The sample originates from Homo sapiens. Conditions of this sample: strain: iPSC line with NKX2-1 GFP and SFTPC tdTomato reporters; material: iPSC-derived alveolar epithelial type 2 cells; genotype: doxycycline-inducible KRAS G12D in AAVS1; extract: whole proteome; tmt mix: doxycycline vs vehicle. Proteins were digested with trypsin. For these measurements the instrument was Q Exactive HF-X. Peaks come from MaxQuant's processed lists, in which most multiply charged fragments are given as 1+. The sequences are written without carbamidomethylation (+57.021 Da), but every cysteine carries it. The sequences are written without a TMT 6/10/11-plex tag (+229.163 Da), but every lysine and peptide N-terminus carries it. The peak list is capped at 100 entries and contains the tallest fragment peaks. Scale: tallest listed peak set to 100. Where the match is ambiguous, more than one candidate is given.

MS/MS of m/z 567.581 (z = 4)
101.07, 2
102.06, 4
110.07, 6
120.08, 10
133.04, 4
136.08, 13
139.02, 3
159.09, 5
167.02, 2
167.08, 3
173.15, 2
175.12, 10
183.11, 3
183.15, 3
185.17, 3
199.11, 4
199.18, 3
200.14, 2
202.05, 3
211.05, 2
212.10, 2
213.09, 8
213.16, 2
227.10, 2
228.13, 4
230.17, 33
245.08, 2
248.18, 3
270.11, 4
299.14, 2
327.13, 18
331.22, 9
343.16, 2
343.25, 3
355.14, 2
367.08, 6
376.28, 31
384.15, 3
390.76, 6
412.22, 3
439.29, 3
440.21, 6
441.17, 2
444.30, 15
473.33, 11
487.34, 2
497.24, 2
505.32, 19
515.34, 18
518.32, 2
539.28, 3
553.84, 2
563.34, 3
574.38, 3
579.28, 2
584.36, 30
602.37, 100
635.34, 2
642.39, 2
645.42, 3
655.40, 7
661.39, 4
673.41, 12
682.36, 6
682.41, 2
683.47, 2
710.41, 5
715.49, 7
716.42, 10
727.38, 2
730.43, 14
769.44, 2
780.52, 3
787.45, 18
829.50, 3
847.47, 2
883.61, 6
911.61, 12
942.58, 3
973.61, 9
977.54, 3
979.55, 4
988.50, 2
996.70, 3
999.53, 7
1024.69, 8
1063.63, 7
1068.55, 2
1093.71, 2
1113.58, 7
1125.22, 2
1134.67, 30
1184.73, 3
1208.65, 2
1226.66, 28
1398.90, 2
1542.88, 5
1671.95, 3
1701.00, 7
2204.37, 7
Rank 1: TLASAGGPDNLVLLNPEK
Confidence: high
Close rivals: none
Elemental formula: C95[13C]8H173N23[15N]2O31
Order taken from the database: P8-D9, N15-P16
Explained peaks: 376.28 y1+; 505.32 y2+; 716.42 y4+; 829.50 y5+; 942.58 y6+; 769.44 y12++; 331.22 b1+; 444.30 b2+; 515.34 b3+; 602.37 b4+; 673.41 b5+; 730.43 b6+; 787.45 b7+; 999.53 b9+; 1113.58 b10+; 1226.66 b11+; 584.36 b4-H2O+; 655.40 b5-H2O+; 1208.65 b11-H2O+; 487.34 a3+; 574.38 a4+; 645.42 a5+; 185.17 LV-CO internal; 199.11 PE-CO internal; 200.14 NL-CO internal; 212.10 NP internal; 213.09 PD internal; 213.16 LV internal; 227.10 PE internal; 228.13 NL internal; 270.11 GPD internal; 327.13 PDN internal; 343.16 DNL internal; 384.15 GPDN internal; 440.21 PDNL internal; 539.28 PDNLV internal; 102.06 imm E; 230.17 whole tag